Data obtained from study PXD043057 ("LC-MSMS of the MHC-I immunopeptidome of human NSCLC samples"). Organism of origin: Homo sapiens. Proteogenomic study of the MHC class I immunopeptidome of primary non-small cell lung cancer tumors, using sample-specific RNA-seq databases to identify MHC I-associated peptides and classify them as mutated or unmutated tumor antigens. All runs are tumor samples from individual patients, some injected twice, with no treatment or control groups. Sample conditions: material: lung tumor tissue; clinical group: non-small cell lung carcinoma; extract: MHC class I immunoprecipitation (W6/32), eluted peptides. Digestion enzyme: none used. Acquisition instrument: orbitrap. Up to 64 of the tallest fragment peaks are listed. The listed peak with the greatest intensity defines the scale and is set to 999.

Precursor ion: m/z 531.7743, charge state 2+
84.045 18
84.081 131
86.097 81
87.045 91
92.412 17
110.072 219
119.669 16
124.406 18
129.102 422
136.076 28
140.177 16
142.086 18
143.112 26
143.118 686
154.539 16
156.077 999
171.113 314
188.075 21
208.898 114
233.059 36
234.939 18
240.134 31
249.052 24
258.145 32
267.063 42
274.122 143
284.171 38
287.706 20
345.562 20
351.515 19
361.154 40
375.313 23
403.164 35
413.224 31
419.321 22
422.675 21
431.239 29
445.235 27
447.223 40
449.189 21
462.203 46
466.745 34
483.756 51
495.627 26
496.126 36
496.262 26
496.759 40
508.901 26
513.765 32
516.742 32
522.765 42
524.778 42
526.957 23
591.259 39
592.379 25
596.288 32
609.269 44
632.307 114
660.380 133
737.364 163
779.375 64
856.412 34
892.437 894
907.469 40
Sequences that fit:
1) AVCEKTFKH (prob. 99%)
PTMs: none
Elemental formula: C47H75N13O13S
Calculated mass: 1061.5328 Da
Share of listed intensity explained: 68%
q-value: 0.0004
Taxon: Homo sapiens
Peak annotations: y1 156.077; y7 892.437; a2 143.118; b2 171.113; imm H 110.072; b3 274.122; y5 660.380; imm K-NH3 84.081; b6 632.307; b7 779.375; CEKT internal 462.203; precursor-H2O(2+) 522.765; b8 907.469; CEK internal 361.154; y2 284.171; CE internal 233.059; b4 403.164; EK internal 258.145; EK-H2O internal 240.134; y3 431.239; b8-H2O(2+) 445.235; imm E-H2O 84.045